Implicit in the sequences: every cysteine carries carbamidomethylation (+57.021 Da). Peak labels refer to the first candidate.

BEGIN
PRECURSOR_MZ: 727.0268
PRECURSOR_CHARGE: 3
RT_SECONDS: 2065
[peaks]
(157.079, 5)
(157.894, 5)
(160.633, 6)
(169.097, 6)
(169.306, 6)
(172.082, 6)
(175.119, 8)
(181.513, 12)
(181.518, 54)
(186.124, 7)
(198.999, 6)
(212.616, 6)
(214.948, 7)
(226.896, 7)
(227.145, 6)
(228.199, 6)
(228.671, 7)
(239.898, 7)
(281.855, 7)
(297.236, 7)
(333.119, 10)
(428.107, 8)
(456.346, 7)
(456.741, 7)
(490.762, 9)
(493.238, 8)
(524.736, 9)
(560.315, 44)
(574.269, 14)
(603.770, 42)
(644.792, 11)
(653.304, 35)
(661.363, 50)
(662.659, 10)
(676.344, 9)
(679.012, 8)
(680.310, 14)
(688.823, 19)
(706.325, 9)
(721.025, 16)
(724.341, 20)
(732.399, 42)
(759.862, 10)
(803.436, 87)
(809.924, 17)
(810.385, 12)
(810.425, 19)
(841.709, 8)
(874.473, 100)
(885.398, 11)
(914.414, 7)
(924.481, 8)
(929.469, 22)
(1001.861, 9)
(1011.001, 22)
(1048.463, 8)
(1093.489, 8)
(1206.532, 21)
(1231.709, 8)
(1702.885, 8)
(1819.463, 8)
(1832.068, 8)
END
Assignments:
175.119 → y(1) +R
560.315 → y(5)
661.363 → y(6) +T
732.399 → y(7) +A
803.436 → y(8) +A
874.473 → y(9) +A
929.469 → y(19)++
1011.001 → y(20)++ +Y
706.325 → b(7)
1206.532 → b(12)
603.770 → b(12)++
653.304 → b(13)++ +V
688.823 → b(14)++ +A
724.341 → b(15)++ +A
759.862 → b(16)++ +A
810.385 → b(17)++ +T
644.792 → b(13)-NH3++
680.310 → b(14)-NH3++
721.025 → prec-H2O+++
Likeliest peptide: SAYGGNRPSMANVAAATGQLSR
Match confidence: good, 90%
Modifications: none | Elemental formula: C89H147N31O31S | Calculated mass: 2178.0600 Da | Share of listed intensity explained: 59% | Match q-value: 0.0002 | Taxon: Chlamydomonas reinhardtii

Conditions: organism=Chlamydomonas reinhardtii. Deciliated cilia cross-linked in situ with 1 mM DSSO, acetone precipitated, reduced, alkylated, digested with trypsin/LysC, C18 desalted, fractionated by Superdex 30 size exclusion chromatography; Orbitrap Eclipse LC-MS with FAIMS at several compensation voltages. Recorded for this sample: strain: CC-4422 (dhc1b-3, mt+); genotype: dhc1b-3 temperature-sensitive dynein-2 heavy chain mutant; material: cilia; treatment: 34 °C for 10 hours, in situ DSSO cross-linking; medium: Tris-acetate-phosphate (TAP); extract: DSSO cross-linked peptides, size exclusion chromatography fraction; fraction: SEC C4. Peptides were produced with trypsin as the protease. The instrument was Orbitrap Eclipse.